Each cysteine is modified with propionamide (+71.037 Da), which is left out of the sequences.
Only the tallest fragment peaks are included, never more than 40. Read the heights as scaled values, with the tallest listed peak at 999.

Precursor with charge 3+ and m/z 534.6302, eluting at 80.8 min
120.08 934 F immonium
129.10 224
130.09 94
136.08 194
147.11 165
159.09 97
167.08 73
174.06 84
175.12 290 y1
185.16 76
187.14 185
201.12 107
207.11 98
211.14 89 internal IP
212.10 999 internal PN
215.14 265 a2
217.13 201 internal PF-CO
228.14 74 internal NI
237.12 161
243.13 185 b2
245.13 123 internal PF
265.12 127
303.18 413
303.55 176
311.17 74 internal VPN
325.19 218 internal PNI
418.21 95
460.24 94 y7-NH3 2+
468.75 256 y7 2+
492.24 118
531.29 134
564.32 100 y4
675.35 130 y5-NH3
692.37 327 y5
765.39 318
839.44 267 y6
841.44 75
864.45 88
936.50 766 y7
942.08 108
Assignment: ELVPNIPFQM[+31.9898]LLR
Reliability: probable
Modifications: dioxidation on M10
Monoisotopic mass: 1600.8647 Da
Explained intensity: 63%
Protein match: Pyruvate carboxylase, mitochondrial (PC, Q29RK2)
Protein positions: 632-644
Species: Bos taurus
Precursor neutral mass: 1600.869 Da
Order not fixed by the main ion series: E1-L2, V3-I6, M10-L12

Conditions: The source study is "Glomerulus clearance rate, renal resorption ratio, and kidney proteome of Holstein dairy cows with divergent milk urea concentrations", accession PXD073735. Species sampled: Bos taurus. Sample conditions: strain: German Holstein; material: kidney cortex and medulla; medium: total mixed ration, 15% crude protein. Proteolytic enzyme: trypsin. The data come from Q Exactive HF.